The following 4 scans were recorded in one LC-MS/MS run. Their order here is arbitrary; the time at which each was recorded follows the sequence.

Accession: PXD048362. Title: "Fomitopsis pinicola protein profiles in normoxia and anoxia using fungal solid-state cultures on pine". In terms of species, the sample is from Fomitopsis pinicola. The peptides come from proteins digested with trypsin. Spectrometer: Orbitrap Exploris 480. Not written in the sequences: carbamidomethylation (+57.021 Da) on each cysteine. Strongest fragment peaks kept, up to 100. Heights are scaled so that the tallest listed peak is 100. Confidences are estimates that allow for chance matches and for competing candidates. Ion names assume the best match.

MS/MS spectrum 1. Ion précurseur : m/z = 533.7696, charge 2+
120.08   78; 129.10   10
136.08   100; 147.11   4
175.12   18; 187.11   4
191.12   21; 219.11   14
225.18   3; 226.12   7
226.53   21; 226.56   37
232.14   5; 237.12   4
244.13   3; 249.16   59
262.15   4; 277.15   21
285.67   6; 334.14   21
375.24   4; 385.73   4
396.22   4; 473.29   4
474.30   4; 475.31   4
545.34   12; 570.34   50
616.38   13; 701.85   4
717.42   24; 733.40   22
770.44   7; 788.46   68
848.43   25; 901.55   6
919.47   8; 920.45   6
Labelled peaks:
175.12: y1
232.14: y2
570.34: y5
285.67: y5²⁺
733.40: y6
848.43: y7
919.47: y8
219.11: b2
334.14: b3
191.12: a2
226.12: internal-PQ
396.22: internal-PQLG
120.08: imm F
136.08: imm Y
Peptide: FADYPQLGR
Chance of being right: 99%
Probable second peptide in the scan: YLATAAVLSR (2+, m/z 532.81): y2 262.15, b2 277.15, y3 375.24, y5 545.34, y6 616.38, y7 717.42, y8 788.46, y9 901.55
RT: 46.1 min

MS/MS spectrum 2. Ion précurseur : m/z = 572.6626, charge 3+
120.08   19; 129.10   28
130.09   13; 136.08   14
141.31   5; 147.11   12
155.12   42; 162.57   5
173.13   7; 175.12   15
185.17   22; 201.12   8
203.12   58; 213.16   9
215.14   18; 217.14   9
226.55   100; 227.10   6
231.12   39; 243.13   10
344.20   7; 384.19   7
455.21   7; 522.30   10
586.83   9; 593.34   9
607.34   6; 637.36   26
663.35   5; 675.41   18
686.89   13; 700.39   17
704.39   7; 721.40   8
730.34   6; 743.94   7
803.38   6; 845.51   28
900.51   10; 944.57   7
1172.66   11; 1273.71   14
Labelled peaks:
147.11: y1
675.41: y6
845.51: y8
944.57: y9
1172.66: y12
586.83: y12²⁺
1273.71: y13
637.36: y13²⁺
686.89: y14²⁺
231.12: b2
344.20: b3
129.10: y1-H2O
130.09: y1-NH3
203.12: a2
Peptide: VMIVTGGNVGIGKETIK
Chance of being right: 99%
RT: 47.8 min

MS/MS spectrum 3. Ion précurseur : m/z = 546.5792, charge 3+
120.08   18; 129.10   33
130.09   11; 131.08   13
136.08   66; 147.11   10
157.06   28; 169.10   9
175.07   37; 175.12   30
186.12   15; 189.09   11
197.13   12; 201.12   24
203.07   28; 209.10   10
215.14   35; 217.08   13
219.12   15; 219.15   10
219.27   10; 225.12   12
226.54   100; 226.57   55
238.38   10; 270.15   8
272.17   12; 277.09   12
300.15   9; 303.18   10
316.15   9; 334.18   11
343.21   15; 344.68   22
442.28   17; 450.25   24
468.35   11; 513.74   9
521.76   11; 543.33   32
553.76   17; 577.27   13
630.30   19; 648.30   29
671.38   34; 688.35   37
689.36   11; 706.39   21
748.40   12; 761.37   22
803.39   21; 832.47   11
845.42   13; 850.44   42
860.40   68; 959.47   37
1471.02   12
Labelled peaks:
175.12: y1
303.18: y2
450.25: y3
688.35: y5
344.68: y5²⁺
803.39: y6
860.40: y7
959.47: y8
553.76: y9²⁺
203.07: b2
316.15: b3
521.76: y9-CH4SO²⁺
175.07: a2
120.08: imm F
Peptide: SDLSEM[Oxidation]VGDTHFQR
Chance of being right: 99%
RT: 34.1 min

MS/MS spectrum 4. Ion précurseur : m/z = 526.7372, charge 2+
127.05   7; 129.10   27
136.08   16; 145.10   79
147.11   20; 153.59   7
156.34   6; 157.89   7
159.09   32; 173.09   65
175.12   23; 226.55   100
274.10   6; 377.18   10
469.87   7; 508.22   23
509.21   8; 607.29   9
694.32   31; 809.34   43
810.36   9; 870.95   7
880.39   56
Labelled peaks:
175.12: y1
377.18: y3
508.22: y4
607.29: y5
694.32: y6
809.34: y7
880.39: y8
173.09: b2
145.10: a2
274.10: internal-ADS
Peptide: TAADSVMSDR
Chance of being right: 99%
RT: 20.5 min